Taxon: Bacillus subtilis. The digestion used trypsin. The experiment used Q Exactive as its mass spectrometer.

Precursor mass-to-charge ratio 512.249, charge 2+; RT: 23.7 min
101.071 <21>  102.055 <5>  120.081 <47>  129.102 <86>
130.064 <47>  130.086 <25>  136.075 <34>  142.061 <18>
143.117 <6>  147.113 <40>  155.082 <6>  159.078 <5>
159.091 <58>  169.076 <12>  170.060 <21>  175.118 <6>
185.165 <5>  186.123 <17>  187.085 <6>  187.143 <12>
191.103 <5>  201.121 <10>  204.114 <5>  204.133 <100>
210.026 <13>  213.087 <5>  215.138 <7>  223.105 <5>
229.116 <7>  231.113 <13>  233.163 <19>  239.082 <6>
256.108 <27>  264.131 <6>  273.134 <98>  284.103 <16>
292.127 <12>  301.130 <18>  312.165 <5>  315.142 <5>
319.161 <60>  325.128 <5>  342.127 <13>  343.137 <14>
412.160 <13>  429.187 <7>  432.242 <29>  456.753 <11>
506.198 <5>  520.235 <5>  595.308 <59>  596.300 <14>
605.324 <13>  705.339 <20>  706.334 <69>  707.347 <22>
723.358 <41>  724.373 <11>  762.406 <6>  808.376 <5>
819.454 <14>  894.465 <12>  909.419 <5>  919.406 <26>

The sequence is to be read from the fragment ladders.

The neutral mass is 1022.483 Da for the 2+ precursor at m/z 512.249.

y series, read from the C-terminus, beginning at water plus a proton (19.018):
y1 147.113: +128.095 = K
y2 204.133: +57.020 = G
y3 319.161: +115.028 = D
y4 432.242: +113.081 = L/I
y5 595.308: +163.066 = Y
y6 723.358: +128.050 = Q
Gap from the last y ion to MH+: 300.13 = a gap, perhaps H + Y, or N + W

b ladder from the N-terminus, baseline proton = 1.007:
b2 301.130: +300.123 = a gap, perhaps H + Y, or N + W
b3 429.187: +128.057 = Q
b5 705.339: +276.152 = a gap, perhaps L/I + Y
Remaining mass between the last b ion and MH+ - H2O: 300.14 = a gap, perhaps H + Y, or N + W

That gives [300.123]QYLDGK; these steps do not settle the rest. L = Leu or Ile.

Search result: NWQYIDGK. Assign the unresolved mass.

NW accounts for the 300.123 gap (calc. 300.122).
The whole peptide comes to 1022.482 Da, against 1022.483 measured.

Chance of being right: 99%
Marked peaks: 101.07: Q immonium, 129.10: y1-H2O, 130.09: y1-NH3, 136.08: Y immonium, 147.11: y1, 159.09: W immonium, 186.12: y2-H2O, 204.13: y2, 229.12: internal-ID, 264.13: internal-QY-CO, 273.13: a2, 284.10: b2-NH3, 292.13: internal-QY, 301.13: b2, 315.14: internal-WQ, 319.16: y3, 412.16: b3-NH3, 429.19: b3, 432.24: y4, 520.24: internal-QYID, 595.31: y5, 705.34: b5, 706.33: y6-NH3, 723.36: y6